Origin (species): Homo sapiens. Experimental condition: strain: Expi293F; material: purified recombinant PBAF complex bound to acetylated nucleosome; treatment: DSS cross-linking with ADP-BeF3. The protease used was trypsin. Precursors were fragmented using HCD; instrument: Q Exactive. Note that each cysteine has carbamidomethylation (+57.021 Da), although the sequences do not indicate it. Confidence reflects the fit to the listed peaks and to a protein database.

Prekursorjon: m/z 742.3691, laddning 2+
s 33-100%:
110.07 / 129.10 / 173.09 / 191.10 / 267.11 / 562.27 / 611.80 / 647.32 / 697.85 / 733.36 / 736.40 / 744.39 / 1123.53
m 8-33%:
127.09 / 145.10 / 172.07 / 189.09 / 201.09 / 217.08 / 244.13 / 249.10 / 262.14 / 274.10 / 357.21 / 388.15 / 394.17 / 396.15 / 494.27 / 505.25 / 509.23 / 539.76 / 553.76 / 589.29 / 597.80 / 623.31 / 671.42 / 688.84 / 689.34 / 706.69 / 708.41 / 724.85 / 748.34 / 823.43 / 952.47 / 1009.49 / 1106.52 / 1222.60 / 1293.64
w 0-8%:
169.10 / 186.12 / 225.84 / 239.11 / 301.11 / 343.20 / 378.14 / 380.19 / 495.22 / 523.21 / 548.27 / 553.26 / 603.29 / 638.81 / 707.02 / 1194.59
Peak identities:
y2: 191.10
y3: 262.14
y8: 748.34
b3: 357.21
b4: 494.27
b5: 623.31
b6: 736.40
b7: 823.43
b8: 952.47
b9: 1009.49
b10: 1123.53
b10++: 562.27
b11: 1222.60
b11++: 611.80
b12: 1293.64
b12++: 647.32
b13++: 697.85
y2-H2O: 173.09
y3-H2O: 244.13
y4-H2O: 343.20
b10-H2O++: 553.26
b10-NH3++: 553.76
b11-NH3++: 603.29
b12-NH3++: 638.81
b13-H2O++: 688.84
p-H2O++: 733.36
GN internal: 172.07
SE-CO internal: 189.09
SE internal: 217.08
EH-CO internal: 239.11
EH-H2O internal: 249.10
EH internal: 267.11
SEG internal: 274.10
EGN internal: 301.11
EHE-H2O internal: 378.14
HEI internal: 380.19
SEGN internal: 388.15
EHE internal: 396.15
VEHE internal: 495.22
EHEI internal: 509.23
immonium H: 110.07
b13-H2O++ iso1: 689.34
Ranked matches:
1) KVEHEISEGNVATA: very high
PTMs: none; Elemental formula: C62H102N18O24; Intensity explained: 78%; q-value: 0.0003; Termini: one end was not made by the enzyme; Residues whose order the peaks leave open: K1-E3